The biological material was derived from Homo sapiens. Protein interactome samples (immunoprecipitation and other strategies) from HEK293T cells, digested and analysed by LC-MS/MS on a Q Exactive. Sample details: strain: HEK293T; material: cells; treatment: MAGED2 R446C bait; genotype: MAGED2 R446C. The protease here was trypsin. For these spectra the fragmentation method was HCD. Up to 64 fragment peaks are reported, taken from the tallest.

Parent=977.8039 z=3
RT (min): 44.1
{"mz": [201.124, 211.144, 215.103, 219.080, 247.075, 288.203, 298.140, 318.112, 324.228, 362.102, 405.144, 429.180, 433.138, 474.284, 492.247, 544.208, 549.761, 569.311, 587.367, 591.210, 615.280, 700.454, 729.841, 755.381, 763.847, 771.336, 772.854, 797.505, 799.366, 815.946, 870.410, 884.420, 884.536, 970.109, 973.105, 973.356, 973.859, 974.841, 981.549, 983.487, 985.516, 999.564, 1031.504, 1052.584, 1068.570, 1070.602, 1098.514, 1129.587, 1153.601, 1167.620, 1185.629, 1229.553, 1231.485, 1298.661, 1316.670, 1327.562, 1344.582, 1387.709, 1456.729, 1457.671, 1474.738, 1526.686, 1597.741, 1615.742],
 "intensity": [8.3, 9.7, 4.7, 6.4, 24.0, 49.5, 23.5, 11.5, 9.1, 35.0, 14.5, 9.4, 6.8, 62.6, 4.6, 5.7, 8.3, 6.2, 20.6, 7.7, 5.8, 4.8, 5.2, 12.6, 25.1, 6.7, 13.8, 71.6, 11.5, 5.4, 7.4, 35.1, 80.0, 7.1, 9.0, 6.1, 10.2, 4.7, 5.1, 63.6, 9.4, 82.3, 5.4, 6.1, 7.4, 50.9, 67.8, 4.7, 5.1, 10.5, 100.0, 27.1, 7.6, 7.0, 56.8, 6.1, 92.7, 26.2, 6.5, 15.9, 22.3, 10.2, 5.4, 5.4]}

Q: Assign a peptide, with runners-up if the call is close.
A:
* IPLMNGEEVDMDLSAMDADSPLLWIR	very likely, 95%

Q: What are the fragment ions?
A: y2 288.20 | y3 474.28 | y4 587.37 | y5 700.45 | y6 797.51 | y7 884.54 | y8 999.56 | y9 1070.60 | y10 1185.63 | y11 1316.67 | y12 1387.71 | y13 1474.74 | b2 211.14 | b3 324.23 | b5 569.31 | b7 755.38 | b8 884.42 | b9 983.49 | b10 1098.51 | b11 1229.55 | b12 1344.58 | b13 1457.67 | b15 1615.74 | y8-H2O 981.55 | y9-H2O 1052.58 | y10-H2O 1167.62 | y11-H2O 1298.66 | y13-H2O 1456.73 | b12-NH3 1327.56 | b14-H2O 1526.69 | int. LS 201.12 | int. VD 215.10 | int. DM-CO 219.08 | int. DM 247.08 | int. AMD 318.11 | int. DMD 362.10 | int. SAMD 405.14 | int. MDAD 433.14

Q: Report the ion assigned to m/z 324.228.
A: Identity of m/z 324.228: b3 - the first 3 residues (IPL), charge 1+.

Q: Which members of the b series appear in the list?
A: b2, b3, b5, b7, b8, b9, b10, b11, b12, b13 and b15.